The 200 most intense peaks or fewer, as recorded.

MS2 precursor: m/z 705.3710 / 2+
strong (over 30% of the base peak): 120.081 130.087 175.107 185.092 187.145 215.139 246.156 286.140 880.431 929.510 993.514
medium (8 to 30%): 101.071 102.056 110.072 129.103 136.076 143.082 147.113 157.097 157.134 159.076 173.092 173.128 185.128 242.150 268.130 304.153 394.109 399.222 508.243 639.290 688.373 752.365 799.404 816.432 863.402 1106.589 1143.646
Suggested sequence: TTTLLQIMDM[+15.9949]VK
Certainty: 90%
Not ruled out: TTTLLQIM[+15.9949]DMVK (prob. 5%)
Elemental formula: C60H108N14O20S2
Mass error: -2.2 ppm
Matched intensity: 70%
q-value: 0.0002
Annotation (first sequence):
- b3-18, 286.14
- b2-18, 185.09
- y1-17, 130.09
- y8, 993.51
- y7, 880.43
- TL internal, 215.14
- a2, 175.11
- TL-28 internal, 187.15
- y8-64, 929.51
- y1-18, 129.10
- y5, 639.29
- LQ internal, 242.15
- b4-18, 399.22
- y4, 508.24
- y6, 752.37
- y6-64, 688.37
- y7-17, 863.40
- b3, 304.15
- y7-64, 816.43
- y1, 147.11
- y10-64, 1143.65
- y9, 1106.59
- MDM[+15.9949] internal, 394.11
- Q immonium, 101.07

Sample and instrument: Organism of origin: Microbacterium sp. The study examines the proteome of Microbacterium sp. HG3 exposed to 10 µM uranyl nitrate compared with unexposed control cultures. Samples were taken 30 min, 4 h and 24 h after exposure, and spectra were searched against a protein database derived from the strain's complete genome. Experimental condition: strain: HG3. Proteolysis: trypsin. Tandem mass spectra were obtained on Q Exactive HF.